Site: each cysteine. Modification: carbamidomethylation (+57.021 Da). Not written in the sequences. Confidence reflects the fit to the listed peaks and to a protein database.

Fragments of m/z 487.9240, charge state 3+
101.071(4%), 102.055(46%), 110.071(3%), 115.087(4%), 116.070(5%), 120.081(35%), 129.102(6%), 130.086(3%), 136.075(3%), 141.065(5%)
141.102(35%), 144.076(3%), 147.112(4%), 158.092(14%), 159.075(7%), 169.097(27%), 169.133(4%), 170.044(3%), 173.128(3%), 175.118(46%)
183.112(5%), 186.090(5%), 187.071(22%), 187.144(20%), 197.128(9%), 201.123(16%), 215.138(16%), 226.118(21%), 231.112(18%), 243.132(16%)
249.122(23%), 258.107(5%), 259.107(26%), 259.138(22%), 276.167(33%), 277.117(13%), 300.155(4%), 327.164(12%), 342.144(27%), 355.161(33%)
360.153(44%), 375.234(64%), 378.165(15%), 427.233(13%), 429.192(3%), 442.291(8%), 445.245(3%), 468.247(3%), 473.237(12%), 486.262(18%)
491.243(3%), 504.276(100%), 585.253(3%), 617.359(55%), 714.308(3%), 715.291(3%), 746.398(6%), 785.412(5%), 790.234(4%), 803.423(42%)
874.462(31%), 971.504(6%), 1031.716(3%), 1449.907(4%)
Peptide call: EFTIPAGELEVTR - very high
Precursor error: -0.6 ppm; Protein match: Lipoprotein (HMPREF9195_01444, A0AA87NQL0); Protein positions: 705-717; Precursor neutral mass: 1460.750 Da; Stretches of unproven order: E1-F2
Ion assignments:
101.071(4%) (?), 102.055(46%) (a1), 110.071(3%) (?), 115.087(4%) (?), 116.070(5%) (?), 120.081(35%) (Imm-F), 129.102(6%) (?), 130.086(3%) (?), 136.075(3%) (?), 141.065(5%) (?)
141.102(35%) (internal-PA-CO), 144.076(3%) (?), 147.112(4%) (?), 158.092(14%) (y1-NH3), 159.075(7%) (internal-GE-CO), 169.097(27%) (internal-PA), 169.133(4%) (?), 170.044(3%) (?), 173.128(3%) (internal-VT-CO), 175.118(46%) (y1)
183.112(5%) (internal-VT-H2O), 186.090(5%) (?), 187.071(22%) (internal-GE), 187.144(20%) (internal-TI-CO), 197.128(9%) (internal-TI-H2O), 201.123(16%) (internal-VT), 215.138(16%) (internal-TI), 226.118(21%) (internal-PAG), 231.112(18%) (?), 243.132(16%) (internal-EL)
249.122(23%) (a2), 258.107(5%) (internal-AGE), 259.107(26%) (b2-H2O), 259.138(22%) (y2-NH3), 276.167(33%) (y2), 277.117(13%) (b2), 300.155(4%) (internal-GEL), 327.164(12%) (?), 342.144(27%) (?), 355.161(33%) (internal-PAGE)
360.153(44%) (b3-H2O), 375.234(64%) (y3), 378.165(15%) (b3), 427.233(13%) (?), 429.192(3%) (?), 442.291(8%) (?), 445.245(3%) (?), 468.247(3%) (?), 473.237(12%) (b4-H2O), 486.262(18%) (y9²⁺)
491.243(3%) (b4), 504.276(100%) (y4), 585.253(3%) (?), 617.359(55%) (y5), 714.308(3%) (?), 715.291(3%) (?), 746.398(6%) (y6), 785.412(5%) (y7-H2O), 790.234(4%) (?), 803.423(42%) (y7)
874.462(31%) (y8), 971.504(6%) (y9), 1031.716(3%) (?), 1449.907(4%) (?)

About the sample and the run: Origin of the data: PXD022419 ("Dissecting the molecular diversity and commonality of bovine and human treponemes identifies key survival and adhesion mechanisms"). Recorded for this sample: material: cell pellet. Digestion of the proteins employed trypsin. The instrument used was Q Exactive.